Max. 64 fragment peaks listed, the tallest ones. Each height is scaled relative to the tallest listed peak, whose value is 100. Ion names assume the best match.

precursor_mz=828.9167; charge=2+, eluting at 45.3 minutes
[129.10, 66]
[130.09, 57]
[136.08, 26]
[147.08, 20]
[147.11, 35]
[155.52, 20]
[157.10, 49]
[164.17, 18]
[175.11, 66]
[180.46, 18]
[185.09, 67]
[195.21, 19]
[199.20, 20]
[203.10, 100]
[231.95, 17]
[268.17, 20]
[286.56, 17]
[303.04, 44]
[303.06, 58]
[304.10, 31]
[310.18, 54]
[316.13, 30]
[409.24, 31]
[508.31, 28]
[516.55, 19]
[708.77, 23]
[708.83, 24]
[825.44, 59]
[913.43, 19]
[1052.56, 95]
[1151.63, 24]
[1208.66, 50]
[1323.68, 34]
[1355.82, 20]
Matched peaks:
  129.10 y_1-H2O+
  130.09 y_1-NH3+
  136.08 Y immonium
  147.11 y_1+
  157.10 int. GV
  175.11 a_2+
  185.09 b_2-H2O+
  203.10 b_2+
  304.10 int. MDG
  310.18 y_2+
  316.13 b_3-H2O+
  409.24 y_3+
  508.31 y_4+
  825.44 y_7+
  1052.56 y_9+
  1151.63 y_10+
  1208.66 y_11+
  1323.68 y_12+
Sequences that fit:
#1 TTMDGVNLSTEVVYK: confident
Modifications: none
Elemental formula: C71H117N17O26S
Monoisotopic mass: 1655.8076 Da
Precursor error: +6.8 ppm
Share of listed intensity explained: 71%
Protein match: Cell migration-inducing and hyaluronan-binding protein (CEMIP, Q8WUJ3)
Protein positions: 364-378
Taxon: Homo sapiens
Neutral mass: 1655.819 Da
Peptide ends: one end was not made by the enzyme

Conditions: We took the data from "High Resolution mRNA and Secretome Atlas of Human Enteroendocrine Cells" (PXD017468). Taxon: Homo sapiens. Recorded for this sample: material: organoid conditioned medium; treatment: forskolin; dose: 10 µM; time: 24 h secretion after 5 days differentiation; extract: 10 kDa filtrate, endogenous peptides. Cleavage enzyme: trypsin. Fragmentation: HCD; instrument: Q Exactive HF.